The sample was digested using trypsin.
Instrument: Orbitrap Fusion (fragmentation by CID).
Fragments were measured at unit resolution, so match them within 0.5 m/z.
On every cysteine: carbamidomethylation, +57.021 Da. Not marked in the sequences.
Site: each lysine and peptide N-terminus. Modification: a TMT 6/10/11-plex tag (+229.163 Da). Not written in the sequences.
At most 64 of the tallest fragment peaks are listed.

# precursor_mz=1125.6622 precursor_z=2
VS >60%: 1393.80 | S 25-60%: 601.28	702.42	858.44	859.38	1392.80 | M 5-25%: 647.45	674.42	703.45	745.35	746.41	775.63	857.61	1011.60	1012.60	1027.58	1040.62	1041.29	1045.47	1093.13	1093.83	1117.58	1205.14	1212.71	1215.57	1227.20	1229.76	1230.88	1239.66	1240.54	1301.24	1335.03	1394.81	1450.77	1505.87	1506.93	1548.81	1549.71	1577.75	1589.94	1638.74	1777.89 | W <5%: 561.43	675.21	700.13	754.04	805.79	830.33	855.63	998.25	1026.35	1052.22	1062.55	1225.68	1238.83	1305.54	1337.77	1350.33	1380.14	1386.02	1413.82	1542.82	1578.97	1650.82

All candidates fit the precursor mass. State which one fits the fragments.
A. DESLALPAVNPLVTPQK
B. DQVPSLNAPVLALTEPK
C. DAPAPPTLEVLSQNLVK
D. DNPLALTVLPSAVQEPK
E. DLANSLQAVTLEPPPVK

Option A.

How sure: 99%
What each peak is: b6 (858.44), y11 (1392.80), y3 (601.28), y4 (702.42), b10 (1239.66), b5 (745.35), y7 (1011.60), y4 isotope (703.45), y7 isotope (1012.60), b10 isotope (1240.54), precursor-NH3^2 (1117.58), y12 (1505.87), b13 (1548.81), b4 (674.42), y12 isotope (1506.93)